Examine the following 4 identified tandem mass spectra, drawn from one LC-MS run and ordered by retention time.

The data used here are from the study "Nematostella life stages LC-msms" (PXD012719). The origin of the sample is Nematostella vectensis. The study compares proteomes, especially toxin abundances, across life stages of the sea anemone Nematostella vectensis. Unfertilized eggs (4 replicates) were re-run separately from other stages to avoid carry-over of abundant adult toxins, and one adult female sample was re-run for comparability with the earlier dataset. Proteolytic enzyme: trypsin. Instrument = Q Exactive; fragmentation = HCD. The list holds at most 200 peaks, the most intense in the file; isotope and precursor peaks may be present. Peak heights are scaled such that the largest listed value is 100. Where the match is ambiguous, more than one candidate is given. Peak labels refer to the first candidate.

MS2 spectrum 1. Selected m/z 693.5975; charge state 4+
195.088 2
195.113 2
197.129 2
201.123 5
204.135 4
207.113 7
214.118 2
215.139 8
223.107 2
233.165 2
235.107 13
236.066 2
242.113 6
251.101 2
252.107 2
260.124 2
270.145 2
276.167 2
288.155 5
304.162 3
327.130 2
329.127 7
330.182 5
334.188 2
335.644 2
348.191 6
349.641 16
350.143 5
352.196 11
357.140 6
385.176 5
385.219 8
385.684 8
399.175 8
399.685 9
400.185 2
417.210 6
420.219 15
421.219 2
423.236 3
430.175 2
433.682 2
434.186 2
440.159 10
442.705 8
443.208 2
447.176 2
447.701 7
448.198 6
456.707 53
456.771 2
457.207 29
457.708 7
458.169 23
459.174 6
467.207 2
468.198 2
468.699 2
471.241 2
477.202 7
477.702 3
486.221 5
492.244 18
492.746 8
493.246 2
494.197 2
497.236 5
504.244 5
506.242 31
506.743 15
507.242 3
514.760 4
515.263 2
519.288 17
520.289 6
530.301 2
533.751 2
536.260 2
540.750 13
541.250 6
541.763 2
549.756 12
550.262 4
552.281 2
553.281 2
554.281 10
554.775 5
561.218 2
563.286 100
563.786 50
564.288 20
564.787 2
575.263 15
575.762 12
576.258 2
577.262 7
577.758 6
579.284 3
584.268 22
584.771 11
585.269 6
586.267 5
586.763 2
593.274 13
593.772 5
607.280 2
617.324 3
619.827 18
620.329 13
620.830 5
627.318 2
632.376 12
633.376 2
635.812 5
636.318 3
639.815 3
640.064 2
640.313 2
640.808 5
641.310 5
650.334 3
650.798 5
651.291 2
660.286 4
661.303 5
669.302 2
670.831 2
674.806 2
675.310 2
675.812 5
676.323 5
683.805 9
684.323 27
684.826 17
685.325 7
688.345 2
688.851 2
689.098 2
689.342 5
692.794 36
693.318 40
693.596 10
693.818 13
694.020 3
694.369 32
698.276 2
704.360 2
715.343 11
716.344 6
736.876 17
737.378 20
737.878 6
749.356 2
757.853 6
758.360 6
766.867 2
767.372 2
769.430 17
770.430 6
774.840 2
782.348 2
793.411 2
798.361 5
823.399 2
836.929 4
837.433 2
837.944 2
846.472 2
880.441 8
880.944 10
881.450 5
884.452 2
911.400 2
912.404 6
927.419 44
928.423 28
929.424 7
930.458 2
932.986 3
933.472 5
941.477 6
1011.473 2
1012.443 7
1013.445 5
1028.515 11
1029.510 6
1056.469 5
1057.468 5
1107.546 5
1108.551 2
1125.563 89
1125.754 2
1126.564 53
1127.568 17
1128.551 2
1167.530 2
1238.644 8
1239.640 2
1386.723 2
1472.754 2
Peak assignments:
mz,ion
420.219,y4
519.288,y5 +V
632.376,y6 +L
769.430,y7 +H
385.219,y7++
884.452,y8 +D
941.477,y9 +G
471.241,y9++
1028.515,y10 +S
514.760,y10++
1125.563,y11 +P
563.286,y11++
1238.644,y12 +L
619.827,y12++
1472.754,y14 +SF
736.876,y14++
793.411,y15++ +I
836.929,y16++ +S
880.441,y17++ +S
639.815,y24++++
215.139,b2 +TL
352.196,b3 +H
661.303,b6 +GHD
798.361,b7 +H
399.685,b7++
912.404,b8 +N
456.707,b8++
1011.473,b9 +V
506.242,b9++
549.756,b10++ +S
593.274,b11++ +S
766.867,b14++ +ISF
823.399,b15++ +L
1107.546,y11-H2O
554.281,y11-H2O++
554.775,y11-NH3++
197.129,b2-H2O
334.188,b3-H2O
447.701,b8-H2O++
497.236,b9-H2O++
540.750,b10-H2O++
1167.530,b11-H2O
584.268,b11-H2O++
640.808,b12-H2O++
684.323,b13-H2O++
757.853,b14-H2O++
195.088,int HG
201.123,int SI
207.113,int SF-CO
214.118,int NV
235.107,int SF
242.113,int PSG
252.107,int HN
270.145,int SSI-H2O
288.155,int SSI
330.182,int ISF-H2O
348.191,int ISF
357.140,int PSGD
447.176,int HGHD
494.197,int PSGDH
607.280,int PSGDHL
400.185,b7++ isotope
421.219,y4 isotope
448.198,b8-H2O++ isotope
457.207,b8++ isotope
457.708,b8++ 2nd isotope
506.743,b9++ isotope
507.242,b9++ 2nd isotope
515.263,y10++ isotope
520.289,y5 isotope
541.250,b10-H2O++ isotope
550.262,b10++ isotope
563.786,y11++ isotope
564.288,y11++ 2nd isotope
564.787,y11++ 3rd isotope
584.771,b11-H2O++ isotope
585.269,b11-H2O++ 2nd isotope
593.772,b11++ isotope
620.329,y12++ isotope
620.830,y12++ 2nd isotope
633.376,y6 isotope
640.064,y24++++ isotope
640.313,y24++++ 2nd isotope
641.310,b12-H2O++ isotope
684.826,b13-H2O++ isotope
685.325,b13-H2O++ 2nd isotope
737.378,y14++ isotope
737.878,y14++ 2nd isotope
758.360,b14-H2O++ isotope
767.372,b14++ isotope
770.430,y7 isotope
837.433,y16++ isotope
880.944,y17++ isotope
881.450,y17++ 2nd isotope
1029.510,y10 isotope
1108.551,y11-H2O isotope
1126.564,y11 isotope
1127.568,y11 2nd isotope
1239.640,y12 isotope
Plausible peptides: {"TLHGHDHNVSSISFLPSGDHLVSASR picked at isotope +1": 0.99}
Explained intensity: 63%
Species: Nematostella vectensis
Precursor neutral mass: 2770.361 Da (M+1 peak)

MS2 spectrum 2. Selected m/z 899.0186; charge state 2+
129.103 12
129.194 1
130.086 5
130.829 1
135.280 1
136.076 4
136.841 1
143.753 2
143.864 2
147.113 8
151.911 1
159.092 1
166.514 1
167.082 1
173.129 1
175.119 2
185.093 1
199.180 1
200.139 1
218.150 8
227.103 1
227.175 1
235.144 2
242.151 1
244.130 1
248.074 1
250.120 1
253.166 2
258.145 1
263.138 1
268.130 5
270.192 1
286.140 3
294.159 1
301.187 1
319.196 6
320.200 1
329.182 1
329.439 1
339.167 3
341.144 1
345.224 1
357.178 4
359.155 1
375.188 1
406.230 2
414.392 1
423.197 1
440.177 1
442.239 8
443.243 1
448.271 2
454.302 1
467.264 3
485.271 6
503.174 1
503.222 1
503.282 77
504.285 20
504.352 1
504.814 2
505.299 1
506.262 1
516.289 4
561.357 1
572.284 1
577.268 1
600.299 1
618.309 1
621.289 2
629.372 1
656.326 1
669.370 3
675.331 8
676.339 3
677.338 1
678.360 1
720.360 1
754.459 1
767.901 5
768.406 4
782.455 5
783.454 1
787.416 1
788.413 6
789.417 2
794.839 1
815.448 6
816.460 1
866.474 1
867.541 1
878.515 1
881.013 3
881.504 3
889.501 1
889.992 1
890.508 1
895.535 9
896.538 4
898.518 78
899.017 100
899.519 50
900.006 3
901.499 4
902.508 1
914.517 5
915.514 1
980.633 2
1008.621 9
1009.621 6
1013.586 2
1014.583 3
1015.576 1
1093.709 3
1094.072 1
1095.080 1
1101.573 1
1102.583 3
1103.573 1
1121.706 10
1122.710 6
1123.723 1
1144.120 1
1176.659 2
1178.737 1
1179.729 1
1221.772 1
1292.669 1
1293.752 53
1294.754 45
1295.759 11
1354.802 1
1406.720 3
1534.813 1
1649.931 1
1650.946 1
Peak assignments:
mz,ion
147.113,y1 +K
218.150,y2 +A
319.196,y3 +T
406.230,y4 +S
503.282,y5 +P
618.309,y6 +D
675.331,y7 +G
788.413,y8 +I
901.499,y9 +L
1014.583,y10 +L
1354.802,y13 +INI
270.192,b2 +LR
442.239,b4 +GD
669.370,b6 +IN
782.455,b7 +I
895.535,b8 +L
448.271,b8++
1008.621,b9 +L
504.814,b9++
1121.706,b10 +I
561.357,b10++
1178.737,b11 +G
1293.752,b12 +D
1649.931,b16
129.103,y1-H2O
130.086,y1-NH3
200.139,y2-H2O
301.187,y3-H2O
485.271,y5-H2O
600.299,y6-H2O
253.166,b2-NH3
878.515,b8-NH3
754.459,a7
867.541,a8
1093.709,a10
898.518,precursor++
167.082,int PS-H2O
185.093,int PS
199.180,int IL-CO
227.175,int IL
286.140,int GDI
357.178,int PSTA
454.302,int INIL
320.200,y3 isotope
443.243,b4 isotope
504.285,y5 isotope
676.339,y7 isotope
677.338,y7 2nd isotope
783.454,b7 isotope
789.417,y8 isotope
896.538,b8 isotope
899.017,precursor++ isotope
899.519,precursor++ 2nd isotope
902.508,y9 isotope
1009.621,b9 isotope
1122.710,b10 isotope
1123.723,b10 2nd isotope
1294.754,b12 isotope
1295.759,b12 2nd isotope
1650.946,b16 isotope
Plausible peptides: {"LRGDINILLIGDPSTAK picked at isotope +1": 0.99}
Explained intensity: 84%
Precursor neutral mass: 1796.023 Da (M+1 peak)

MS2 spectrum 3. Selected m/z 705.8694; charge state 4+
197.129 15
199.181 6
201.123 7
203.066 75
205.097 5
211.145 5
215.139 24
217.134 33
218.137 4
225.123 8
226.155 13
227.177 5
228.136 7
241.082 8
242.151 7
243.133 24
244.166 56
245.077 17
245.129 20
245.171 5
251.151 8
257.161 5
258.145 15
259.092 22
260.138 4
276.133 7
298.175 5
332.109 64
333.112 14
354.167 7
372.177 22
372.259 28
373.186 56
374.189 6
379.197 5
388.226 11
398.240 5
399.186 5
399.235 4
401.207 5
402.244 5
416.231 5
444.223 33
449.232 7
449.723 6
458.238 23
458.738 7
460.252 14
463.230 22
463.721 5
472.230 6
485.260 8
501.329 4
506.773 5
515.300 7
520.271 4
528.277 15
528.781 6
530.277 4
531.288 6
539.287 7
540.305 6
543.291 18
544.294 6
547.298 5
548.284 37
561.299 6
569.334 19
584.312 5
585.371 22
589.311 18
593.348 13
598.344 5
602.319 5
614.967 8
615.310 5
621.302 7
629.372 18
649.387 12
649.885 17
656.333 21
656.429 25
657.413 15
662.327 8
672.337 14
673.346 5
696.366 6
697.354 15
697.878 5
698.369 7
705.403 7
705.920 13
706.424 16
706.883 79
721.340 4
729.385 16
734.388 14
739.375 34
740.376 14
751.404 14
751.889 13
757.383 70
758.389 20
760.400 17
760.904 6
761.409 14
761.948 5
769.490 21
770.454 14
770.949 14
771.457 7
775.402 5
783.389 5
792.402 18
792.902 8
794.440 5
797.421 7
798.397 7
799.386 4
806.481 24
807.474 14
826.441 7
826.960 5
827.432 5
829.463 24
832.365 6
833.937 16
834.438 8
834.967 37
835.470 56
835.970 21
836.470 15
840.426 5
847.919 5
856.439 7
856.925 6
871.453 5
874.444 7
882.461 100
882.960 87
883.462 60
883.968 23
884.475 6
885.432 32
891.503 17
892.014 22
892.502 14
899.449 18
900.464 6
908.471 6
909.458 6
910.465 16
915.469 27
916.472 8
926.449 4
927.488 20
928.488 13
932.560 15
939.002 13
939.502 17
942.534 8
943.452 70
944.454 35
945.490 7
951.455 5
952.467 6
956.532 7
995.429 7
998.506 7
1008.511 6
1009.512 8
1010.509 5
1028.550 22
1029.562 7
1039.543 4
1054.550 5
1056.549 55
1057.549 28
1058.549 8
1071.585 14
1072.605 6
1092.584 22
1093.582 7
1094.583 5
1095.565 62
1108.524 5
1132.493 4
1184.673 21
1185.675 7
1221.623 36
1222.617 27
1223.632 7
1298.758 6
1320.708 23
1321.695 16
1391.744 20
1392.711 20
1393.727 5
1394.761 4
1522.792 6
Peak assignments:
mz,ion
244.166,y2 +PK
372.259,y3 +K
585.371,y5 +NV
769.490,y7 +LA
932.560,y8 +Y
1092.584,y9 +C[Carbamidomethyl]
1221.623,y10 +E
1320.708,y11 +V
1391.744,y12 +A
696.366,y12++
760.400,y13++ +Q
833.937,y14++ +F
882.461,y15++ +P
939.002,y16++ +L
399.235,b3 +LRE
528.277,b4 +E
656.333,b5 +Q
757.383,b6 +T
379.197,b6++
943.452,b7 +W
472.230,b7++
1056.549,b8 +L
226.155,y2-H2O
602.319,y10-H2O++
751.404,y13-H2O++
751.889,y13-NH3++
739.375,b6-H2O
926.449,b7-NH3
463.230,b7-H2O++
463.721,b7-NH3++
520.271,b8-NH3++
729.385,a6
915.469,a7
1028.550,a8
373.186,int PFQ
398.240,int LANV
444.223,int PFQA
543.291,int PFQAV
544.294,int WLPF
672.337,int PFQAVE
245.171,y2 isotope
374.189,int PFQ isotope
673.346,int PFQAVE isotope
740.376,b6-H2O isotope
758.389,b6 isotope
760.904,y13++ isotope
834.438,y14++ isotope
882.960,y15++ isotope
883.462,y15++ 2nd isotope
883.968,y15++ 3rd isotope
916.472,a7 isotope
939.502,y16++ isotope
944.454,b7 isotope
1029.562,a8 isotope
1057.549,b8 isotope
1058.549,b8 2nd isotope
1093.582,y9 isotope
1094.583,y9 2nd isotope
1222.617,y10 isotope
Plausible peptides: {"LREEQTWLPFQAVEC[Carbamidomethyl]YLANVKPK picked at isotope +1": 0.99}
Explained intensity: 43%
Species: Nematostella vectensis
Precursor neutral mass: 2819.448 Da (M+1 peak)

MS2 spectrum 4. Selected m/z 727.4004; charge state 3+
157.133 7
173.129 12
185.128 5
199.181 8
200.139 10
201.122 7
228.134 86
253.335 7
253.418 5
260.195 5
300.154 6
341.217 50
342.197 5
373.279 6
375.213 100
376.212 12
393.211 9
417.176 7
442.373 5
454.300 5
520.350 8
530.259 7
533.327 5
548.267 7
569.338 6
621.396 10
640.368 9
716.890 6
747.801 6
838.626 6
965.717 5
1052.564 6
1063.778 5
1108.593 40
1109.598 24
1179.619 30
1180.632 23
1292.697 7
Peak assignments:
mz,ion
260.195,y2 +LK
373.279,y3 +I
520.350,y4 +F
621.396,y5 +T
1108.593,y10
1179.619,y11 +A
1292.697,y12 +I
228.134,b2 +[Carbamyl]-AI
341.217,b3 +L
454.300,b4 +L
569.338,b5 +D
640.368,b6 +A
200.139,a2
157.133,int IA-CO
173.129,int VT-CO
185.128,int IA
201.122,int VT
300.154,int LDA
1109.598,y10 isotope
1180.632,y11 isotope
Plausible peptides: {"[Carbamyl]-AILLDAFTIAGSDEVTFILK": 0.85}
Explained intensity: 63%
Species: Nematostella vectensis
Precursor neutral mass: 2179.179 Da